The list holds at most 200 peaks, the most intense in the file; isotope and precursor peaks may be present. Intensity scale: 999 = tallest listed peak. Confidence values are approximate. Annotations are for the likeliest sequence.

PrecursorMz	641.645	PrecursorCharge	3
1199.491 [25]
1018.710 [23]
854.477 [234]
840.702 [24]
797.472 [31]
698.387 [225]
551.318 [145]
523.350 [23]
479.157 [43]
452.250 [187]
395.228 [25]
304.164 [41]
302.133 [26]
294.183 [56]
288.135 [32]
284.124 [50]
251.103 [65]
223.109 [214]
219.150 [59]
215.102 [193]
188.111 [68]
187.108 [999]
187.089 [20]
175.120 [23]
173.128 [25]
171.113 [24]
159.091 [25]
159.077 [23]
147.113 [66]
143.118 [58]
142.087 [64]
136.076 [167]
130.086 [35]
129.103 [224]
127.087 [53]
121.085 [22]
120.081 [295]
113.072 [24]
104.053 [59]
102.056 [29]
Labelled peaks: imm M 104.053 | imm F 120.081 | imm F iso1 121.085 | y1-H2O 129.103 | y1-NH3 130.086 | imm Y 136.076 | internal GL-CO 143.118 | y1 147.113 | internal TG 159.077 | internal GL 171.113 | a2 187.108 | a2 iso1 188.111 | b2 215.102 | internal SY-CO 223.109 | internal SY 251.103 | b3-H2O 284.124 | y2 294.183 | b3 302.133 | internal GVF 304.164 | y3 395.228 | y4 452.250 | y5 551.318 | y6 698.387 | y8 854.477
Top hit: DVSYMDSTGLGVFVGTFK
Estimated probability: 99%
Modifications: none
Molecular formula: C87H131N19O28S
Monoisotopic mass: 1921.9132 Da
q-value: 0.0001
Source protein: Anti-sigma-B factor antagonist (rsbV, P17903)
Protein positions: 50-67
Protein's organism: Bacillus subtilis
Precursor neutral mass: 1921.913 Da

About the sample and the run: This one is from Bacillus subtilis subsp. subtilis str. 168. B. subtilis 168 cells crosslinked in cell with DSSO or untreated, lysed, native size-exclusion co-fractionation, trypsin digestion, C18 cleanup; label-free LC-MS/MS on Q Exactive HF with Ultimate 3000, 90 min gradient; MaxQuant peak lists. Recorded for this sample: strain: 168. The protease here was trypsin.